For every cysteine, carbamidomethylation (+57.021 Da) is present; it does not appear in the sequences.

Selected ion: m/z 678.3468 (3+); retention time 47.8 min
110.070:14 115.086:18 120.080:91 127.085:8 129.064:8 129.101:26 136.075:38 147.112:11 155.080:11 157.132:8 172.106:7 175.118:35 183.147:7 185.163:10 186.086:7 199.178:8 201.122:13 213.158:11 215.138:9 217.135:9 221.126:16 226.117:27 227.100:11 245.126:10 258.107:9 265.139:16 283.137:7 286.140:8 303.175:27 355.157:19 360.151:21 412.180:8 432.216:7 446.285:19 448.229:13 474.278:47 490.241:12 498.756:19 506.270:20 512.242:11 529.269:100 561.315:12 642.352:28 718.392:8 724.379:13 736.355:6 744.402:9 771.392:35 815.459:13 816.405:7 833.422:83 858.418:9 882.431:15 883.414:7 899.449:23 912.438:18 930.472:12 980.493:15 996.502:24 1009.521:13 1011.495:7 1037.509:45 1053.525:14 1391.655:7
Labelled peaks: immonium F (120.080) | int(GP-CO) (127.085) | int(GP) (155.080) | y1 (175.118) | int(PQ) (226.117) | int(PE) (227.100) | int(PF) (245.126) | int(QE) (258.107) | y4 2+ (265.139) | int(GPQ) (283.137) | y2 (303.175) | int(PQE) (355.157) | int(PFD) (360.151) | int(GPQE) (412.180) | y3 (432.216) | a4 (446.285) | b4 (474.278) | y8-NH3 2+ (490.241) | y8 2+ (498.756) | y4-NH3 (512.242) | y4 (529.269) | y5 (642.352) | b6 (718.392) | y6 (771.392) | b7-NH3 (816.405) | b7 (833.422) | y7-NH3 (882.431) | y7 (899.449) | b8 (980.493) | y8 (996.502) | a9 (1009.521) | b9 (1037.509) | y9 (1053.525) | b12 (1391.655)
What it could be:
* RFGIPFDFGPQEIPEQR	high
Modifications: none; Matched intensity: 69%; Backbone bonds with an ion: 12 of 16; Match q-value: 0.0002

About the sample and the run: Conditions of this sample: organism: human gut metagenome; material: feces (ex vivo cultured gut microbiota). Protein cleavage by trypsin. The measurements used Orbitrap Exploris 480 as the mass spectrometer and HCD for fragmentation.